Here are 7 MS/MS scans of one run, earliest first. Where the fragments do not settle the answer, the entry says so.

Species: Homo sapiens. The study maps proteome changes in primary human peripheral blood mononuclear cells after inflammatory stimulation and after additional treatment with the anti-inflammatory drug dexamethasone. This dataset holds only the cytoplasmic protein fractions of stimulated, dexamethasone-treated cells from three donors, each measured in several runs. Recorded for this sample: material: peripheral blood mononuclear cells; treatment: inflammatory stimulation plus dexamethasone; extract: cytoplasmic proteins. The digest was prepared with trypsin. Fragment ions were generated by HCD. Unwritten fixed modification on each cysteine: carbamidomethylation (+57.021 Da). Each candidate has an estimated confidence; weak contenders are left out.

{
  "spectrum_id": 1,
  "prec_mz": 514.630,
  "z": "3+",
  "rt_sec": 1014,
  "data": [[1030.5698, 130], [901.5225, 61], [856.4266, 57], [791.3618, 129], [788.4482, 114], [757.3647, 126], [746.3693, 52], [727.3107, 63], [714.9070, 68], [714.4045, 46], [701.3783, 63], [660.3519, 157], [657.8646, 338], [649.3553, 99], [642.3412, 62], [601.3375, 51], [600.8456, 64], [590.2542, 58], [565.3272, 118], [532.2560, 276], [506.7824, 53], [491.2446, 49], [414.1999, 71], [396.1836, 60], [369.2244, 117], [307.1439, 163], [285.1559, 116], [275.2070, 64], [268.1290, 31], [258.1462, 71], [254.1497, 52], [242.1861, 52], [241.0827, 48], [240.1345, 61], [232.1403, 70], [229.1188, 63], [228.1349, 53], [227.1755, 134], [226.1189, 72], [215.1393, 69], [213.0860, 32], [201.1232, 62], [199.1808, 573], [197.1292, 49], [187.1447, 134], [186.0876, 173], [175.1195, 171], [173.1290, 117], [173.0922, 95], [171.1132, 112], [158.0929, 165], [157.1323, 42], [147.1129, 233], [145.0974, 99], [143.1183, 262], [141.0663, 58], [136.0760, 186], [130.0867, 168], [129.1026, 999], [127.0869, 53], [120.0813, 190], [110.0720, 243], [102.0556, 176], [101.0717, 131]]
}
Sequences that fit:
1. LINAVELKKPQCK selected as M+1 (prob. 55%)
2. LIN[+0.9840]AVELKKPQCK (prob. 30%)
The 1 Da shift has two readings: isotope or deamidation.
Organism: Homo sapiens
Ion assignments (best match):
y1: 147.1129
y2: 307.1439
y4: 532.2560
y5: 660.3519
y6: 788.4482
y7: 901.5225
y8: 1030.5698
y9++: 565.3272
y10++: 600.8456
y11++: 657.8646
y12++: 714.4045
b2: 227.1755
y1-H2O: 129.1026
y1-NH3: 130.0867
y8-H2O++: 506.7824
y11-NH3++: 649.3553
a2: 199.1808
internal NAV: 285.1559
internal NAVE: 414.1999
immonium Q: 101.0717
immonium E: 102.0556
y12++ 13C: 714.9070

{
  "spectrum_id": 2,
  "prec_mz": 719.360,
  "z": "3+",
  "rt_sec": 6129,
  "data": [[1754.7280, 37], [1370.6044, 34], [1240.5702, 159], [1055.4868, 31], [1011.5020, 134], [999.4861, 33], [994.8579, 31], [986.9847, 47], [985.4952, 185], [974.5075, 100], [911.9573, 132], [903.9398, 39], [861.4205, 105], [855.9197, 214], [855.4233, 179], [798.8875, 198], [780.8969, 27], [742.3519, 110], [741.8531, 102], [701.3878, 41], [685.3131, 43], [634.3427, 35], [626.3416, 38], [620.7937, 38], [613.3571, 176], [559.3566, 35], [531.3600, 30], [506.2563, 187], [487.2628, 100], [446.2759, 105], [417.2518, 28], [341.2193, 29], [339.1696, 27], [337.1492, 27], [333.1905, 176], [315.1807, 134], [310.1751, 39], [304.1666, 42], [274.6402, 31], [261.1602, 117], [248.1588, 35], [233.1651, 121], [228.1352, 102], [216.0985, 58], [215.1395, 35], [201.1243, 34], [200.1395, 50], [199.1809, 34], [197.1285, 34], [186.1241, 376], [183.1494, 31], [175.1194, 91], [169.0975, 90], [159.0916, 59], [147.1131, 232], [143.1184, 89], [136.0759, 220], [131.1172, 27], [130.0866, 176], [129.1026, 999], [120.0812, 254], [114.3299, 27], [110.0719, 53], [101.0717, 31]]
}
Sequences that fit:
1. GKFLINLEGGDIREESSYK selected as M+1 (prob. 90%)
Cleavages seen: 10 of 18
Organism: Homo sapiens
Residues the ladder does not order: G1-K2, G9-D11, I12-S17
Ion assignments:
y1: 147.1131
y2: 310.1751
y8: 1011.5020
y8++: 506.2563
y11: 1240.5702
y11++: 620.7937
y12++: 685.3131
y13++: 741.8531
y14++: 798.8875
y15++: 855.4233
y16++: 911.9573
y17++: 985.4952
b2: 186.1241
b3: 333.1905
b4: 446.2759
b5: 559.3566
y1-H2O: 129.1026
y1-NH3: 130.0866
b2-NH3: 169.0975
b3-H2O: 315.1807
a5: 531.3600
internal IN-CO: 200.1395
internal IN: 228.1352
internal FL-CO: 233.1651
internal FL: 261.1602
internal LIN: 341.2193
immonium F: 120.0812
immonium Y: 136.0759
y13++ 13C: 742.3519
y15++ 13C: 855.9197

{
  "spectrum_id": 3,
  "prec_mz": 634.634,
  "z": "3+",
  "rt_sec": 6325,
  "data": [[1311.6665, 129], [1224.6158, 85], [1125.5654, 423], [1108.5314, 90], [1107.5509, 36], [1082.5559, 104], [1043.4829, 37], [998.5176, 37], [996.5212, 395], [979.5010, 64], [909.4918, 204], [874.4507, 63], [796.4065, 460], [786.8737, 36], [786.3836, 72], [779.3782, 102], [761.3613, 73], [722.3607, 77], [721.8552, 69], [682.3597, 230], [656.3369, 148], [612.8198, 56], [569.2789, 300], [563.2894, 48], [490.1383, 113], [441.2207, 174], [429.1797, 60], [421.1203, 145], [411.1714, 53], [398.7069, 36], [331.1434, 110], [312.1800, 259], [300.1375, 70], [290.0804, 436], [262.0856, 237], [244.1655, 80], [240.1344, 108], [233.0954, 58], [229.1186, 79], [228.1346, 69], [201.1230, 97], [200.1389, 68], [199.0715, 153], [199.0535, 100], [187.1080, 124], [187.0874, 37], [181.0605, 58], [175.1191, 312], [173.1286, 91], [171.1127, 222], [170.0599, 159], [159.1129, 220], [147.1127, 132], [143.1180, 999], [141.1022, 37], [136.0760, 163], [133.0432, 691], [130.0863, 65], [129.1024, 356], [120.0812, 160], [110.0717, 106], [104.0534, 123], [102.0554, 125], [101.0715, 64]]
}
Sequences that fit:
1. GLCEMSVESLNLQEHR (prob. 99%)
Cleavages seen: 14 of 15
Organism: Homo sapiens
Residues the ladder does not order: G1-L2
Ion assignments:
y1: 175.1191
y2: 312.1800
y3: 441.2207
y4: 569.2789
y5: 682.3597
y6: 796.4065
y6++: 398.7069
y7: 909.4918
y8: 996.5212
y9: 1125.5654
y9++: 563.2894
y10++: 612.8198
y11: 1311.6665
y11++: 656.3369
y12++: 721.8552
y13++: 786.3836
b2: 171.1127
b3: 331.1434
y6-NH3: 779.3782
y8-NH3: 979.5010
y9-H2O: 1107.5509
y9-NH3: 1108.5314
a2: 143.1180
internal SV-CO: 159.1129
internal SL-CO: 173.1286
internal SV: 187.1080
internal LN-CO: 200.1389
internal SL: 201.1230
internal LN: 228.1346
internal VE: 229.1186
internal CE-CO: 262.0856
internal CE: 290.0804
internal CEM: 421.1203
immonium Q: 101.0715
immonium E: 102.0554
immonium M: 104.0534
immonium H: 110.0717
immonium C(cam): 133.0432
y12++ 13C: 722.3607

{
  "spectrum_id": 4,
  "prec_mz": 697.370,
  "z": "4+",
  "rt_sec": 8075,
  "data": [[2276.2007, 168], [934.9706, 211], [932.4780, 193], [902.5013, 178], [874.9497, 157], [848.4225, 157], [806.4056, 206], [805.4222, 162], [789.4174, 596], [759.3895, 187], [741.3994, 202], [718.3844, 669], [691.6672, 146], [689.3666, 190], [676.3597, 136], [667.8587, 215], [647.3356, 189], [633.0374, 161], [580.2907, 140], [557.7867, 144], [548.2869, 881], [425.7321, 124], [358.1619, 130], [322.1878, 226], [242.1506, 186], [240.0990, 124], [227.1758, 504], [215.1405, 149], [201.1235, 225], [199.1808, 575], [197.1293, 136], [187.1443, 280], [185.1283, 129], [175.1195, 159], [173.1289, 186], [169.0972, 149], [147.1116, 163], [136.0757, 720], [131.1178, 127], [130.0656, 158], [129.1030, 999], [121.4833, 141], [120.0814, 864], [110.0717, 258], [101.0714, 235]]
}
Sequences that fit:
1. QPEKVAATRQEIFQEQLAAVPEFR selected as M+1 (prob. 75%)
2. QPEKVAATRQEIFQ[+0.9840]EQLAAVPEFR (prob. 5%)
3. QPEKVAATRQEIFQEQ[+0.9840]LAAVPEFR (prob. 5%)
Organism: Homo sapiens
Ion assignments (best match):
y1: 175.1195
y2: 322.1878
y4: 548.2869
y5: 647.3356
y6: 718.3844
y7: 789.4174
y8: 902.5013
b12++: 676.3597
b12-NH3++: 667.8587
b13-NH3++: 741.3994
b14-NH3++: 805.4222
a1: 101.0714
internal VAA: 242.1506
immonium F: 120.0814

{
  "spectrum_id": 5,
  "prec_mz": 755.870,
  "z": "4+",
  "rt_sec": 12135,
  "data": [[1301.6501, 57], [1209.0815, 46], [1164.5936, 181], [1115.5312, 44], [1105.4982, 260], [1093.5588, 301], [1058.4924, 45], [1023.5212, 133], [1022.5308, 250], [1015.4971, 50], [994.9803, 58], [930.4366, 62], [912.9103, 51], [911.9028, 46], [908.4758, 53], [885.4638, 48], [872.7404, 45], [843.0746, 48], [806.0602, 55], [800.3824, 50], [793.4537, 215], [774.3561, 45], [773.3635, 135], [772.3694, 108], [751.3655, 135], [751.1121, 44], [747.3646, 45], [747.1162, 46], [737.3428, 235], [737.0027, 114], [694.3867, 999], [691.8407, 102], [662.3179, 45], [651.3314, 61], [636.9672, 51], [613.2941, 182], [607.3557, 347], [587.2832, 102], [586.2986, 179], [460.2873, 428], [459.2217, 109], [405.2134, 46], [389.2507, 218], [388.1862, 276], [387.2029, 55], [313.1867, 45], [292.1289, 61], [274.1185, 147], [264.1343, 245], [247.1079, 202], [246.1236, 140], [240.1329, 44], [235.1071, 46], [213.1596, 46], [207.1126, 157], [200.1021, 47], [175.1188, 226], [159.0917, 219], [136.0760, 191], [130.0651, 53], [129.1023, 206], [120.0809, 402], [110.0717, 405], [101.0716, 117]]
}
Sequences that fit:
1. QYLAQWLEKQDWEHAANDVSFATIR selected as M+1 (prob. 45%)
2. QYLAQWLEKQ[+0.9840]DWEHAANDVSFATIR (prob. 45%)
The 1 Da shift has two readings: isotope or deamidation.
Organism: Homo sapiens
Ion assignments (best match):
y1: 175.1188
y3: 389.2507
y4: 460.2873
y5: 607.3557
y6: 694.3867
y7: 793.4537
y8: 908.4758
y9: 1022.5308
y10: 1093.5588
y11: 1164.5936
y12: 1301.6501
y12++: 651.3314
y16++: 930.4366
y20+++: 806.0602
b2: 292.1289
b3: 405.2134
y14-NH3++: 800.3824
b2-H2O: 274.1185
b3-H2O: 387.2029
b3-NH3: 388.1862
b4-NH3: 459.2217
b5-H2O: 586.2986
b5-NH3: 587.2832
b6-H2O: 772.3694
b6-NH3: 773.3635
b7-H2O: 885.4638
b8-NH3: 1015.4971
b18-NH3++: 1105.4982
a1: 101.0716
a2: 264.1343
prec-H2O++++: 751.1121
prec-NH3++++: 751.3655
internal AQ: 200.1021
internal SF-CO: 207.1126
internal SF: 235.1071
internal LAQ: 313.1867
immonium H: 110.0717
immonium F: 120.0809
immonium Y: 136.0760
immonium W: 159.0917

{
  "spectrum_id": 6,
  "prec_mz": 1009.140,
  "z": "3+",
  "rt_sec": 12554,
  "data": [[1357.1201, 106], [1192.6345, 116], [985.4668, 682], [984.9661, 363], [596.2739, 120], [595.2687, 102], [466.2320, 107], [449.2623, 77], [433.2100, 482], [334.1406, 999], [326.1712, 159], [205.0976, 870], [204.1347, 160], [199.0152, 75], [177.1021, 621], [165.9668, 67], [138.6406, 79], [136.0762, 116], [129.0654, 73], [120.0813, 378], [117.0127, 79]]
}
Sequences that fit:
1. GFEVIYMSEPIDEYCVQQLKEFDGK selected as M+1 (prob. 80%)
2. GFEVVYMTEPIDEYCVQQLKEFDGK selected as M+1 (prob. 10%)
3. something else (prob. 10%)
Ion assignments (best match):
y2: 204.1347
y4: 466.2320
y5: 595.2687
y16++: 984.9661
b2: 205.0976
b3: 334.1406
b4: 433.2100
a2: 177.1021
internal PID: 326.1712
immonium F: 120.0813
immonium Y: 136.0762
y5 13C: 596.2739
y16++ 13C: 985.4668

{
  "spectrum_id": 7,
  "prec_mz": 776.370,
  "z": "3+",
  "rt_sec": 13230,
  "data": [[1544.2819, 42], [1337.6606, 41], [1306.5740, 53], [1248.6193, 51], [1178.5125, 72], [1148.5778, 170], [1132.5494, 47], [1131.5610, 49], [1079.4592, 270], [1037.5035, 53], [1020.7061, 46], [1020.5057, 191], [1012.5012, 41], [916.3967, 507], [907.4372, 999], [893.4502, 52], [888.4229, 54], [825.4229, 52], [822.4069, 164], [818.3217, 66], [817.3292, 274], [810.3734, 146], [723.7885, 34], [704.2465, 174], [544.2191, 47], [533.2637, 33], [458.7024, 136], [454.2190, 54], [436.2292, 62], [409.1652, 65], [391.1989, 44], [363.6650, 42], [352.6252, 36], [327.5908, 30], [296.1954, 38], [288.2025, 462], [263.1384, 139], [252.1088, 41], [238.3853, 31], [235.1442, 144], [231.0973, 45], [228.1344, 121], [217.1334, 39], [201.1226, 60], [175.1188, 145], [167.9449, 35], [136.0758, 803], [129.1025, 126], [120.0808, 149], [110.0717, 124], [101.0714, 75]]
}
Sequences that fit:
1. HNYECLVYVQLPFMEDLR selected as M+1 (prob. 90%)
Cleavages seen: 12 of 17
Organism: Homo sapiens
Residues the ladder does not order: H1-N2, Y3-E4, F13-D16
Ion assignments:
y1: 175.1188
y2: 288.2025
y6: 810.3734
y7: 907.4372
y7++: 454.2190
y8: 1020.5057
y9: 1148.5778
b2: 252.1088
b4: 544.2191
b5: 704.2465
b5++: 352.6252
b6: 817.3292
b6++: 409.1652
b7: 916.3967
b7++: 458.7024
b8: 1079.4592
b9: 1178.5125
b10: 1306.5740
y9-NH3: 1131.5610
internal VQ: 228.1344
internal VY-CO: 235.1442
internal VY: 263.1384
internal YVQ: 391.1989
immonium Q: 101.0714
immonium H: 110.0717
immonium F: 120.0808
immonium Y: 136.0758